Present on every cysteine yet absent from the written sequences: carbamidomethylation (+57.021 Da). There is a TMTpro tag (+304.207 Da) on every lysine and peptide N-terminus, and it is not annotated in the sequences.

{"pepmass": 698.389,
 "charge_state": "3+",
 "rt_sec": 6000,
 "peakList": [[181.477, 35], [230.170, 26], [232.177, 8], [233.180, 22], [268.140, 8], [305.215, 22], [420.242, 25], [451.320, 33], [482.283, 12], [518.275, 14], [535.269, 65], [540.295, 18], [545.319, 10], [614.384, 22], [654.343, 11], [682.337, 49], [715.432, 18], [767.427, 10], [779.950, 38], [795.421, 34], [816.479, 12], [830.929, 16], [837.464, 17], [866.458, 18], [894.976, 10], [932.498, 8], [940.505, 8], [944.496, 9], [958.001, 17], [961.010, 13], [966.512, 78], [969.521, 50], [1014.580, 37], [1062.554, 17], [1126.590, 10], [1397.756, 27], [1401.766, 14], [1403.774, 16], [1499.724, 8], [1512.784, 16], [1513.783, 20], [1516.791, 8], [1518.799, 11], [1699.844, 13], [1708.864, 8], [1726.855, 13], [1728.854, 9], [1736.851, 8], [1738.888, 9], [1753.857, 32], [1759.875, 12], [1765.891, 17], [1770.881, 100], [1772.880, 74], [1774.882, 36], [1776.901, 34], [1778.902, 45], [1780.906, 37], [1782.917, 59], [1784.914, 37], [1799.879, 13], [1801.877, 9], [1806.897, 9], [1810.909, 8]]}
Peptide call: DDFIAGRPTTTYK
Estimated probability: 0.99
Not ruled out: nothing close
Modifications: only the fixed ones | Monoisotopic mass: 2092.1450 Da | Share of listed intensity explained: 30% | Backbone bonds with an ion: 10 of 12 | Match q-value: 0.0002 | Stretches of unproven order: G6-R7, P8-T9
Assignments:
y1: 451.320
y2: 614.384
y3: 715.432
y4: 816.479
y6: 1014.580
y11^2: 779.950
y12^2: 837.464
b1: 420.242
b2: 535.269
b3: 682.337
b4: 795.421
b5: 866.458
b7^2: 540.295
b7-NH3: 1062.554
a3: 654.343
a4: 767.427
tag ion: 305.215

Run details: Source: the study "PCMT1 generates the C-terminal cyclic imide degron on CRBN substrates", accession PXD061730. The study covers Homo sapiens and Mus musculus. The sample: run type: fraction series; material: hippocampus; tmt channels: wild type and Crbn knockout mice (4 each); fraction: 10. The digestion used trypsin. The spectra come from Orbitrap Eclipse, and fragmentation was by HCD.